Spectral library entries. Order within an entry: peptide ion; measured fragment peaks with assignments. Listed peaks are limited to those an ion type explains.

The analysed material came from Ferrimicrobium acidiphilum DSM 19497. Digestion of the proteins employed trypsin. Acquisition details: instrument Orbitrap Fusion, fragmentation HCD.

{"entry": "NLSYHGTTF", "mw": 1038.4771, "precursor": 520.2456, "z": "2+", "peak_mz": [110.0711, 120.0807, 136.0756, 166.0864, 183.1129, 195.0878, 200.1395, 201.1234, 211.1089, 228.1346, 267.1344, 296.1350, 301.1286, 370.1530, 388.1620, 397.1837, 445.1854, 544.2508, 562.2631, 725.3270, 773.3571, 794.3480, 812.3589, 856.3989, 925.4365], "abundance": [7, 27, 9, 34, 18, 4, 100, 3, 4, 20, 13, 3, 4, 9, 18, 4, 7, 5, 23, 11, 7, 12, 80, 5, 4], "assignment": ["H immonium", "F immonium", "Y immonium", "y1", "internal LS-H2O", "internal HG", "a2", "internal LS", "b2-NH3", "b2", "y2", "internal HGT", "internal YH", "internal SYH-H2O", "internal SYH", "internal HGTT", "internal SYHG", "y5-H2O", "y5", "y6", "b7", "y7-H2O", "y7", "b8-H2O", "y8"]}
Match probability: 0.99